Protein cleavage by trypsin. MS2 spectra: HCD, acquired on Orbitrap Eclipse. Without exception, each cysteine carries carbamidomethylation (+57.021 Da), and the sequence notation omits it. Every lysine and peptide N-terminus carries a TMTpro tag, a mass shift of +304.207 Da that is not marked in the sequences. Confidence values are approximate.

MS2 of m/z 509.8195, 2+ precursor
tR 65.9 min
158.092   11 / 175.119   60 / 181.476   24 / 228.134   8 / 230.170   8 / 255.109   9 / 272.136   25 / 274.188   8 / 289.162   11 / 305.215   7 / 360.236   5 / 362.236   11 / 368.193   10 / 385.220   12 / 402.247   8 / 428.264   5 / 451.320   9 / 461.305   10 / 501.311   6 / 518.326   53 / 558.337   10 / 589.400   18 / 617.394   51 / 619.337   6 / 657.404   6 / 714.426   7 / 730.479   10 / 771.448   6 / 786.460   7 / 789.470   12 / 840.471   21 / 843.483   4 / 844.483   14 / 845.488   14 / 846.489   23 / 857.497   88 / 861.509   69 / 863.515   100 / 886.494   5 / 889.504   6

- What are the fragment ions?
  y1 +R 175.119, y2 +N 289.162, y3 +L 402.247, y4 +V 501.311, y5 +G 558.337, y6 +V 657.404, b1 +G 362.236, b2 +V 461.305, b3 +G 518.326, b4 +V 617.394, b5 +L 730.479, y1-NH3 158.092, y2-NH3 272.136, y3-NH3 385.220, a4 589.400, whole tag 305.215

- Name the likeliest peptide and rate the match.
  GVGVLNR
P(correct): 99%

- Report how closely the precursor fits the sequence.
  theoretical_mz=509.8201; error=-1.1 ppm.